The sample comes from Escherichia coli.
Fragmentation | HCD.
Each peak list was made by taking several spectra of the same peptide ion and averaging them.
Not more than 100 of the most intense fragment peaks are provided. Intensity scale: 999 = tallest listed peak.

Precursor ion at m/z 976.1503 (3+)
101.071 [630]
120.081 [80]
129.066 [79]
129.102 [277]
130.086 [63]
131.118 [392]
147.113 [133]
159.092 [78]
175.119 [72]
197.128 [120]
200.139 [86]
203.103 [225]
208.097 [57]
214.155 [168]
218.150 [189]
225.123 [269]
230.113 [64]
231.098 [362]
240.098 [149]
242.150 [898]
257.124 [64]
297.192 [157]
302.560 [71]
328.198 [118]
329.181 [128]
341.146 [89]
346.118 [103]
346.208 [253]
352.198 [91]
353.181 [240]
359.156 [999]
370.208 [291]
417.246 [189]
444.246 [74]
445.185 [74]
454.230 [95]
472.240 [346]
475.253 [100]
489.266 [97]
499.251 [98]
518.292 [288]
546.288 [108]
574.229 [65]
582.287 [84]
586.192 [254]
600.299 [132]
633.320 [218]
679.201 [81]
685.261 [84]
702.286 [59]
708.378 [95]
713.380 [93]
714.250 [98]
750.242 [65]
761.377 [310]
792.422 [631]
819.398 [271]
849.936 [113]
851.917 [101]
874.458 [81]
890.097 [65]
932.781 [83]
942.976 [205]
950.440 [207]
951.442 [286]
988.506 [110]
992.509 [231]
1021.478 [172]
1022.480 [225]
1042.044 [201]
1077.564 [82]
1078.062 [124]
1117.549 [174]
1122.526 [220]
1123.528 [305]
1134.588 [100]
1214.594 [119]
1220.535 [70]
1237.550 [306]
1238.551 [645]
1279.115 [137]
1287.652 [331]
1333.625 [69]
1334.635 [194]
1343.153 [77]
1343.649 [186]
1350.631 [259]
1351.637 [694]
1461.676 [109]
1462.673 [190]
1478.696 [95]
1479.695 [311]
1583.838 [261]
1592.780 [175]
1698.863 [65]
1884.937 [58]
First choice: LQQEC(cam)NAVVWDPAKGIENISQAEQAK
Confidence: secure, 99%
Formula: C125H200N36O43S
Backbone bonds with an ion: 21 of 25
Residues the ladder does not order: L1-Q2, P12-A13, G15-I16, S20-Q21
Annotation: Q immonium = 101.071, y1-H2O = 129.102, y1-NH3 = 130.086, y1 = 147.113, W immonium = 159.092, y2-H2O = 200.139, a2 = 214.155, y2 = 218.150, b2-NH3 = 225.123, b2 = 242.150, PAK internal = 297.192, y3-H2O = 328.198, y3-NH3 = 329.181, C(cam)NA internal = 346.118, y3 = 346.208, b3-H2O = 352.198, b3-NH3 = 353.181, b3 = 370.208, C(cam)NAV internal = 445.185, y4 = 475.253, b4 = 499.251, y5 = 546.288, y13++ = 708.378, y7 = 761.377, y15++ = 792.422, y16++ = 849.936, y8 = 874.458, y17++ = 942.976, y9 = 988.506, y18++ = 992.509, y19++ = 1042.044, y20++ = 1077.564, y20++ M+1 = 1078.062, y10 = 1117.549, y21++ = 1134.588, y22++ = 1214.594, y23++ = 1279.115, y12 = 1287.652, y24-NH3++ = 1334.635, y24++ = 1343.153, y24++ M+1 = 1343.649, y15 = 1583.838, y16 = 1698.863, y17 = 1884.937